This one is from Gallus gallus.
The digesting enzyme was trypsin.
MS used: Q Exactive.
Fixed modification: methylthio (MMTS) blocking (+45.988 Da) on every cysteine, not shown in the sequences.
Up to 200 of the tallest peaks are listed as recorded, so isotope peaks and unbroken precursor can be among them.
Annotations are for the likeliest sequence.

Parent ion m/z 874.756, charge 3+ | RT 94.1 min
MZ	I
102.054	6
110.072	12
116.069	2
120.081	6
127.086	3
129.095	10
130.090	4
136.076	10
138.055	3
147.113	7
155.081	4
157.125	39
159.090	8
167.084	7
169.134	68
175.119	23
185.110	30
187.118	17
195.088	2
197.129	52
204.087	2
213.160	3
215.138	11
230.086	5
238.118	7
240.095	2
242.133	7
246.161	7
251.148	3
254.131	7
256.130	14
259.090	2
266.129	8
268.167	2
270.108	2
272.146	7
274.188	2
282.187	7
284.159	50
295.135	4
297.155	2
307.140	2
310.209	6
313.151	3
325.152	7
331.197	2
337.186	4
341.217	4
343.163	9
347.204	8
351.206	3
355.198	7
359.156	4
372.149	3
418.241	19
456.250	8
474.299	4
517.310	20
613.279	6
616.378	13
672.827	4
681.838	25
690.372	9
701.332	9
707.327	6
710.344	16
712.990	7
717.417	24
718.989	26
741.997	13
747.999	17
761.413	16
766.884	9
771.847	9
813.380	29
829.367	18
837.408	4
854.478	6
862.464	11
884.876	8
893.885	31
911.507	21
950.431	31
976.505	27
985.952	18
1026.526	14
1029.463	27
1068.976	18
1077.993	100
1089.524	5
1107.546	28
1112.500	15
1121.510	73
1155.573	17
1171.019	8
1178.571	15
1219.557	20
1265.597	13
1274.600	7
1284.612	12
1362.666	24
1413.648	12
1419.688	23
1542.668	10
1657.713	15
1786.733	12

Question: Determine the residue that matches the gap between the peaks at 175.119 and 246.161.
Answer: With a residue mass of 71.037, alanine (A) matches the gap of 71.042.

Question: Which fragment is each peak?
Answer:
175.119  y1 +R
246.161  y2 +A
347.204  y3 +T
418.241  y4 +A
517.310  y5 +V
616.378  y6 +V
717.417  y7 +T
854.478  y8 +H
911.507  y9 +G
456.250  y9++
1026.526  y10 +D
1155.573  y11 +E
1284.612  y12 +E
1413.648  y13 +E
707.327  y13++
771.847  y14++ +E
1657.713  y15 +D
829.367  y15++
1786.733  y16 +E
893.885  y16++
950.431  y17++ +L
985.952  y18++ +A
1029.463  y19++ +S
1077.993  y20++ +P
1121.510  y21++ +S
1171.019  y22++ +V
1219.557  y23++ +P
813.380  y23+++
282.187  b3 +AIP
884.876  y16-H2O++
1068.976  y20-H2O++
1112.500  y21-H2O++
169.134  internal PV-CO
195.088  internal GH
197.129  internal PV
238.118  internal PSA-H2O
256.130  internal PSA
259.090  internal EE
284.159  internal PVS
343.163  internal SPSA
613.279  internal PSALED
102.054  E immonium
110.072  H immonium

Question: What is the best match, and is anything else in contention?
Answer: AIPVSPSALEDEEEEDGHTVVATAR
Certainty: high
Also possible: none